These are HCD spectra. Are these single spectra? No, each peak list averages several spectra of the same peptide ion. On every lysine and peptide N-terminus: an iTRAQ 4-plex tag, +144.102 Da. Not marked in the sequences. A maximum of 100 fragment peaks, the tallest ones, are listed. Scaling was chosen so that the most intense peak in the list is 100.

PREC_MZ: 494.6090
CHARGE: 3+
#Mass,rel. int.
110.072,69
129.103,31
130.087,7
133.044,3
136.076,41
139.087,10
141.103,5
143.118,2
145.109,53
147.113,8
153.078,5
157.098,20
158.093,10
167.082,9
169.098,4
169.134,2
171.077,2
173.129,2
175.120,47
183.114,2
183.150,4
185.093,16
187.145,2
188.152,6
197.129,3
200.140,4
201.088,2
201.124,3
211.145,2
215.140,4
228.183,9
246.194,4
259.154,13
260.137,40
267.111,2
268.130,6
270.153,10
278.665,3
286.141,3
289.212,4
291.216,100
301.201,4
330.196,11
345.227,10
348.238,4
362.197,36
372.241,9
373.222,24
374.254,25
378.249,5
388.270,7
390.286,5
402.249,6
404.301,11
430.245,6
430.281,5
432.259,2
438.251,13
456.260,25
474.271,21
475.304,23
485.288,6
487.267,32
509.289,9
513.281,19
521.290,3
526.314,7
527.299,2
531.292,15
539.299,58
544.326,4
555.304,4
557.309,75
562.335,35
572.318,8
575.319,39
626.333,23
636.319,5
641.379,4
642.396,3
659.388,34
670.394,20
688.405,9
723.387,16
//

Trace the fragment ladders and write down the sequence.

Since the precursor at m/z 494.6090 has charge 3+, its neutral mass is 1480.805 Da.

y series, reading in from the C-terminus, initial value water plus a proton (19.018):
y1 291.216: +272.198 = K(+144.10)
y2 438.251: +147.035 = M(+15.99)
y3 539.299: +101.048 = T
y4 626.333: +87.034 = S
y5 723.387: +97.054 = P
What remains between the final y ion and the whole peptide (MH+)? 758.43 = a gap (residues unknown)

b series, N-terminal end first, starting from the mass of a proton (1.007):
b1 260.137: +259.130 = D with the terminal +144.10
b2 373.222: +113.085 = L/I
b3 474.271: +101.049 = T
b4 575.319: +101.048 = T
b5 688.405: +113.086 = L/I

Given the precursor mass, the b ion at 688.405 and the y ion at 723.387 break bonds that are 71.03 apart: A

The matched sequence, DITTLAPSTM[+15.9949]K, has a theoretical mass of 1480.805 Da. The masses do not tell L from I, so that choice is not read from the ladders.

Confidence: 99%
Peaks accounted for:
291.216	y1
557.309	b4-H2O
539.299	y3
145.109	whole tag
260.137	b1
575.319	b4
362.197	y5²⁺
562.335	y4-CH4SO
659.388	y5-CH4SO
374.254	y2-CH4SO
456.260	b3-H2O
373.222	b2
626.333	y4
475.304	y3-CH4SO
474.271	b3
670.394	b5-H2O
157.098	int PS-CO
185.093	int PS
723.387	y5
438.251	y2
330.196	y5-CH4SO²⁺
270.153	y3²⁺
345.227	a2
688.405	b5
167.082	int PS-H2O
268.130	int PST-H2O
141.103	int AP-CO
215.140	int IT
169.098	int AP
555.304	y9²⁺
197.129	int IT-H2O
521.290	y3-H2O
286.141	int PST
187.145	int IT-CO